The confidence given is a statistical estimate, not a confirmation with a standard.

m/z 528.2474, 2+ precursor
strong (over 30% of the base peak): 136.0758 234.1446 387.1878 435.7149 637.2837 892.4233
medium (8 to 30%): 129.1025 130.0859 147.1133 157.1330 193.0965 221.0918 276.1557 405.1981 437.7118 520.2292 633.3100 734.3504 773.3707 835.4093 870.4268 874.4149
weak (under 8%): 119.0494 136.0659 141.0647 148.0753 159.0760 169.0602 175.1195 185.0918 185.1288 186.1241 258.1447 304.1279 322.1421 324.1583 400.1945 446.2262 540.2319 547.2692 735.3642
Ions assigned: 147.11 y1 +K | 276.16 y2 +E | 405.20 y3 +E | 520.23 y4 +D | 633.31 y5 +L | 734.35 y6 +T | 835.41 y7 +T | 892.42 y8 +G | 221.09 b2 +YG | 322.14 b3 +T | 129.10 y1-H2O | 130.09 y1-NH3 | 258.14 y2-H2O | 387.19 y3-H2O | 874.41 y8-H2O | 437.71 y8-H2O++ | 304.13 b3-H2O | 193.10 a2 | 141.06 GT-H2O internal | 159.08 GT internal | 136.08 imm Y
Match: YGTTLDEEK (confident, 98%)
Mods: none | Chemical formula: C45H70N10O19 | Precursor mass error: -1.5 ppm | Cleavages seen: 8 of 8 | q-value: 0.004 | Protein's organism: Canis lupus | Neutral mass: 1054.480 Da | Order not fixed by the main ion series: none

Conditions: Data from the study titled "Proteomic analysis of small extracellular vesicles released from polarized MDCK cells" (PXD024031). The sample was prepared from Canis lupus familiaris. Serum-free media cleared by stepwise centrifugation and 0.22 µm filtration; sEVs pelleted by ultracentrifugation (P100); TCA precipitation; DTT/iodoacetic acid; trypsin; SCX and C18 tip cleanup; EASY-nLC 1200 with Q Exactive Plus, data-dependent MS/MS. Conditions of this sample: strain: MDCK; material: small extracellular vesicles (100,000 g pellet) from conditioned medium; medium: culture medium without fetal bovine serum. Digestion: trypsin.